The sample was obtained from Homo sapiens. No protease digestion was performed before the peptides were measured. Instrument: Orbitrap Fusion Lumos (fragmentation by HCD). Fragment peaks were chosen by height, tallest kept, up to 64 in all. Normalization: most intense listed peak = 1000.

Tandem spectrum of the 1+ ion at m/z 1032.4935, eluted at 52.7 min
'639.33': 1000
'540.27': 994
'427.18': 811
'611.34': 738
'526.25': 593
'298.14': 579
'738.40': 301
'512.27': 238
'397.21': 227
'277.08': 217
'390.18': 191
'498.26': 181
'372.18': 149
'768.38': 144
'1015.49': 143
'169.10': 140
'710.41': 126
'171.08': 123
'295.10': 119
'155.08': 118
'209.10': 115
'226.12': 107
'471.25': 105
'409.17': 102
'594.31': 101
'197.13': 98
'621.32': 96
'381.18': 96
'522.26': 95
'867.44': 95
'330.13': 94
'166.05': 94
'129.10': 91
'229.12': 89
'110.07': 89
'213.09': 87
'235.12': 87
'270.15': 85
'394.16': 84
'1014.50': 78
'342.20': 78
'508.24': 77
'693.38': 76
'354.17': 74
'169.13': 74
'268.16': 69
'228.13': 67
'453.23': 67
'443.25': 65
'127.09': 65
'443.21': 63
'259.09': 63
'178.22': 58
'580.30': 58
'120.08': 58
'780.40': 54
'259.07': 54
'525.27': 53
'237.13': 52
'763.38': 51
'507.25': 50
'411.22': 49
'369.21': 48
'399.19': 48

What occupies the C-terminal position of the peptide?
M, that is, methionine.

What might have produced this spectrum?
{"VPAEELVEM(+15.99)": "confident, 99%"}

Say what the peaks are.
- y1, 166.05
- y2, 295.10
- y3, 394.16
- y4, 507.25
- b2, 197.13
- b3, 268.16
- b4, 397.21
- b5, 526.25
- b6, 639.33
- b7, 738.40
- b8, 867.44
- y2-H2O, 277.08
- y4-CH4SO, 443.25
- b5-H2O, 508.24
- b6-H2O, 621.32
- a2, 169.13
- a4, 369.21
- a5, 498.26
- a6, 611.34
- a7, 710.41
- int(PAE), 298.14
- int(AEE), 330.13
- int(ELV), 342.20
- int(EEL-H2O), 354.17
- int(EEL), 372.18
- int(PAEE), 427.18
- int(AEEL), 443.21
- int(EELV), 471.25
- int(PAEEL), 540.27